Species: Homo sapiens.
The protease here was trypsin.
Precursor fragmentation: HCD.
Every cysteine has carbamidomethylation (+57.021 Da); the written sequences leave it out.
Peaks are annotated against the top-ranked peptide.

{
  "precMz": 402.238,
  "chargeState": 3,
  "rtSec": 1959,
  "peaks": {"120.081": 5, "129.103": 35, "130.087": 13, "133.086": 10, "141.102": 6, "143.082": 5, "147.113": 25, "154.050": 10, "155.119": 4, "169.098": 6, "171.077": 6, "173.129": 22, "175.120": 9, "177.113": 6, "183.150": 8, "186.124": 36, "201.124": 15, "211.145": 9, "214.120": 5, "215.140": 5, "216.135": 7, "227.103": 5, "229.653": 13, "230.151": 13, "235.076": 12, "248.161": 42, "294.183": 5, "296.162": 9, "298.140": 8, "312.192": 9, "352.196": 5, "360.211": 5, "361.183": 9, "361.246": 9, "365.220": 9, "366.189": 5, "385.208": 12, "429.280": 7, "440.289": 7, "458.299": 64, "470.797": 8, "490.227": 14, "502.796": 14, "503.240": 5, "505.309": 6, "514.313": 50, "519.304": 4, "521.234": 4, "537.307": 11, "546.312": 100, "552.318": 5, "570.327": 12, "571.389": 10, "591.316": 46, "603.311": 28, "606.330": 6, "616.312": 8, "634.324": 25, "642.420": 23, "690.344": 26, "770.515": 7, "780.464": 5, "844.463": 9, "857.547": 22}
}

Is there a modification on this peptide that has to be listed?
Yes. Modification(s): oxidation on M3.

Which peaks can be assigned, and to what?
129.10 y1-H2O | 130.09 y1-NH3 | 147.11 y1 | 173.13 a2 | 183.15 LP-CO internal | 201.12 b2 | 211.15 LP internal | 215.14 LT internal | 216.14 SK internal | 229.65 y4++ | 230.15 y2-H2O | 235.08 SM[Oxidation] internal | 248.16 y2 | 294.18 PLT-H2O internal | 312.19 PLT internal | 361.25 y3 | 429.28 y8++ | 440.29 y4-H2O | 458.30 y4 | 470.80 y9-CH4SO++ | 502.80 y9++ | 514.31 y10-CH4SO++ | 537.31 y10-H2O++ | 546.31 y10++ | 570.33 b6-CH4SO | 571.39 y5 | 606.33 a6 | 616.31 b6-H2O | 634.32 b6 | 642.42 y6 | 770.52 y7 | 780.46 b8-CH4SO | 844.46 b8 | 857.55 y8

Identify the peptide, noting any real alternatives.
LSM[Oxidation]SKALPLTK
ID confidence: almost certain

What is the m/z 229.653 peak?
m/z 229.653, ion y4++, the last 4 residues (PLTK), charge 2+.

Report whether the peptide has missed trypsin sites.
Yes: after K5 (1 in all).

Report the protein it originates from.
Polymerase delta-interacting protein 3 (POLDIP3, Q9BY77), residues 219 to 229.

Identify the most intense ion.
That peak, m/z 546.312, is y10++: the last 10 residues (SMSKALPLTK), charge 2+.